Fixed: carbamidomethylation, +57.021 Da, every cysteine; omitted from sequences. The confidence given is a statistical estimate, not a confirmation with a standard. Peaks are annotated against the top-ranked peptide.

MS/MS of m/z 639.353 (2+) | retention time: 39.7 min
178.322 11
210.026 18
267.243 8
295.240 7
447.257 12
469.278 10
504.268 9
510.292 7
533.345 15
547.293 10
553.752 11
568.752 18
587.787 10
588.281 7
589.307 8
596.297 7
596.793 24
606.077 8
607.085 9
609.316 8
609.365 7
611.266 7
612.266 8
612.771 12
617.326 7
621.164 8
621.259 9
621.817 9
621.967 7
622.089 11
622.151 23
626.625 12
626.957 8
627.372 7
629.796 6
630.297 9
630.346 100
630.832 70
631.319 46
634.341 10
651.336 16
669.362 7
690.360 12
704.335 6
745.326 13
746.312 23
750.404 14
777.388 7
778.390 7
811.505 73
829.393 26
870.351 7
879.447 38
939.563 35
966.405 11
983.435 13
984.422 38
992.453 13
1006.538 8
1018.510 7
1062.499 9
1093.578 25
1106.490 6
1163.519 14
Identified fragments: 504.268 y4, 651.336 y5, 750.404 y6, 879.447 y7, 1093.578 y9, 547.293 y9++, 627.372 b6, 1018.510 b9, 510.292 b5-H2O, 609.365 b6-H2O, 630.346 parent-H2O++
Ranking:
* LATIEVFEDIK [99%]
Calculated monoisotopic mass: 1276.6915 Da
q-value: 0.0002
Precursor neutral mass: 1276.691 Da
Order taken from the database: L1-A2, T3-I4, E8-D9, I10-K11

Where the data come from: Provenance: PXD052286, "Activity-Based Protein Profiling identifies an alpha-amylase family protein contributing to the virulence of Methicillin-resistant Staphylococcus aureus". The analysed material came from Staphylococcus aureus. Experimental condition: strain: USA300 JE2; material: cells; medium: tryptic soy agar with 100 mM MgCl2; time: 24 h growth; extract: streptavidin enrichment of probe-labelled proteins. The proteins underwent trypsin digestion. Peptides were fragmented with CID and the spectra were recorded on LTQ Orbitrap.